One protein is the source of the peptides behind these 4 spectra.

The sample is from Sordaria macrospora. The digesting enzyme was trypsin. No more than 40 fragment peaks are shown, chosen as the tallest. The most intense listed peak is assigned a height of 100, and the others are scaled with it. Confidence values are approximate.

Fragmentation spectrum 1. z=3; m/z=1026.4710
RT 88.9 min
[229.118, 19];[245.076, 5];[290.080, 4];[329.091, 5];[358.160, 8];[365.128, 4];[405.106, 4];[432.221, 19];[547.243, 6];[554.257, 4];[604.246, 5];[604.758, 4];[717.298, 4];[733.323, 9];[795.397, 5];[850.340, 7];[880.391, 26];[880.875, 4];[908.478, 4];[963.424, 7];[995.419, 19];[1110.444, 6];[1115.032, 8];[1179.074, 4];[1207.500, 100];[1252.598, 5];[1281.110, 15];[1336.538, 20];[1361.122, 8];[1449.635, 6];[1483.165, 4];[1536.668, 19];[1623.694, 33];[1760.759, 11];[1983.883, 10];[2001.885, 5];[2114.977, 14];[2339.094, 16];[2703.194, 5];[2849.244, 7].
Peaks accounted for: 432.22 (y3 +QER), 547.24 (y4 +D), 733.32 (y5 +W), 880.39 (y6 +F), 995.42 (y7 +D), 1110.44 (y8 +D), 1207.50 (y9 +P), 604.25 (y9^2+), 1336.54 (y10 +E), 1449.64 (y11 +L), 1536.67 (y12 +S), 1623.69 (y13 +S), 1760.76 (y14 +H), 880.88 (y14^2+), 2001.89 (y16 +QL), 2114.98 (y17 +I), 2849.24 (y23), 229.12 (b2 +LD), 358.16 (b3 +E), 850.34 (b7), 963.42 (b8 +L), 1983.88 (y16-H2O), 2339.09 (y19-NH3), 2703.19 (y22-NH3), 245.08 (internal DE), 290.08 (internal EC(+57.02)), 365.13 (internal C(+57.02)GF), 405.11 (internal DEC(+57.02))
Sequences that fit: {"LDEC(+57.02)GFQLIQLHSSLEPDDFWDQER": "near certain"}

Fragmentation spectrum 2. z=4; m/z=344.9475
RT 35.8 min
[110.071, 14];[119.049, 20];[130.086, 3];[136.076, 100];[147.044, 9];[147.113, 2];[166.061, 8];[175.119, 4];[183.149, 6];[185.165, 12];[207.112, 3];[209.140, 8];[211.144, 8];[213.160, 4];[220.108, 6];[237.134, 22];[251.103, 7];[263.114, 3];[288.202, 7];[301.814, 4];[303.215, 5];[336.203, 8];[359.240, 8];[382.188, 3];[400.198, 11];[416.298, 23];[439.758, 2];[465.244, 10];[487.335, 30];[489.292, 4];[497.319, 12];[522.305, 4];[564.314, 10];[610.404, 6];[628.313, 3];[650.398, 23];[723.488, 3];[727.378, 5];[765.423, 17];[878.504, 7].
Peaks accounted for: 147.11 (y1 +K), 303.22 (y2 +R), 416.30 (y3 +L), 487.34 (y4 +A), 650.40 (y5 +Y), 765.42 (y6 +D), 878.50 (y7 +L), 439.76 (y7^2+), 489.29 (y8^2+ +V), 400.20 (b3 +YVH), 727.38 (b6 +VLD), 130.09 (y1-NH3), 382.19 (b3-H2O), 185.17 (internal VL-CO), 209.14 (internal VH-CO), 213.16 (internal VL), 237.13 (internal VH), 336.20 (internal VHV), 465.24 (internal HVLD), 110.07 (H immonium), 136.08 (Y immonium)
Sequences that fit: {"YVHVLDYALRK": "near certain"}

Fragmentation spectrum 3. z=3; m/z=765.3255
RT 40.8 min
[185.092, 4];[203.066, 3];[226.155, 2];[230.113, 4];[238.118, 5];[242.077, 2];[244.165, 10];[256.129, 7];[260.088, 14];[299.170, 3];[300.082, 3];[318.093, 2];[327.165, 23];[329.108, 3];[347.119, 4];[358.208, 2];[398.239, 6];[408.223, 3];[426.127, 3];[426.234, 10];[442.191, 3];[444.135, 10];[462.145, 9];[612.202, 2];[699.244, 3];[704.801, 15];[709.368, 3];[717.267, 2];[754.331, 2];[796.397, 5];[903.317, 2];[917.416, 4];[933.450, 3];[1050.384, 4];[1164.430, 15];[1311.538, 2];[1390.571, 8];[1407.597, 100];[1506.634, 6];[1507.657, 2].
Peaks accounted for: 244.17 (y2 +PK), 358.21 (y3 +N), 709.37 (y6 +GFF), 796.40 (y7 +S), 933.45 (y8 +H), 1407.60 (y12), 260.09 (b3 +SGD), 347.12 (b4 +S), 462.15 (b5 +D), 717.27 (b8 +PSA), 226.16 (y2-H2O), 1390.57 (y12-NH3), 242.08 (b3-H2O), 329.11 (b4-H2O), 444.14 (b5-H2O), 185.09 (internal PS), 203.07 (internal DS), 230.11 (internal SAA), 238.12 (internal PSA-H2O), 256.13 (internal PSA), 300.08 (internal DSD-H2O), 318.09 (internal DSD), 327.17 (internal PSAA), 426.23 (internal PSAAV), 612.20 (internal PGC(+57.02)C(+57.02)H)
Sequences that fit: {"SGDSDPSAAVPGC(+57.02)C(+57.02)HSGFFNPK": "near certain"}

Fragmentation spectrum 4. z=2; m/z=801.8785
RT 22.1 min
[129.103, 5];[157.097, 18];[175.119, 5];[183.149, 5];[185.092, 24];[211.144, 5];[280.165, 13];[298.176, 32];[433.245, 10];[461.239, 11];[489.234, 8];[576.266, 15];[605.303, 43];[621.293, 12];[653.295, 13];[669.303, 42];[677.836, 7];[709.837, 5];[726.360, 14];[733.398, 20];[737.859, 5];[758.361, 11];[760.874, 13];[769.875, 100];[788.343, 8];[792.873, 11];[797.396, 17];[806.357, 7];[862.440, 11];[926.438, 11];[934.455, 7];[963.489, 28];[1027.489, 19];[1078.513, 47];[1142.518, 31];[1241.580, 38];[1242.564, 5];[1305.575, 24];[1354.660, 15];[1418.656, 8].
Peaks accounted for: 175.12 (y1 +R), 669.30 (y5), 797.40 (y6 +K), 926.44 (y7 +E), 1027.49 (y8 +T), 1142.52 (y9 +D), 1305.58 (y10 +Y), 653.30 (y10^2+), 1418.66 (y11 +L), 709.84 (y11^2+), 758.36 (y12^2+ +P), 185.09 (b2 +SP), 298.18 (b3 +L), 461.24 (b4 +Y), 576.27 (b5 +D), 806.36 (b7 +TE), 934.46 (b8 +K), 605.30 (y5-CH4SO), 733.40 (y6-CH4SO), 862.44 (y7-CH4SO), 963.49 (y8-CH4SO), 1078.51 (y9-CH4SO), 1241.58 (y10-CH4SO), 621.29 (y10-CH4SO^2+), 1354.66 (y11-CH4SO), 677.84 (y11-CH4SO^2+), 726.36 (y12-CH4SO^2+), 280.17 (b3-H2O), 788.34 (b7-H2O), 157.10 (a2), 433.25 (a4), 769.88 (precursor-CH4SO^2+), 792.87 (precursor-H2O^2+), 183.15 (internal PL-CO), 211.14 (internal PL), 489.23 (internal PLYD)
Sequences that fit: {"SPLYDTEKPYSM(+15.99)R": "near certain"}

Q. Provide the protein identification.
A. GA4 desaturase (SMACR_08858, A0A8S8ZFC6).

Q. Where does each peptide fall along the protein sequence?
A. SPLYDTEKPYSMR (43-55), LDECGFQLIQLHSSLEPDDFWDQER (89-113), YVHVLDYALRK (134-144), SGDSDPSAAVPGCCHSGFFNPK (268-289).

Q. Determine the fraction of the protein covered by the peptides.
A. 21% of the protein: 71 of 345 residues.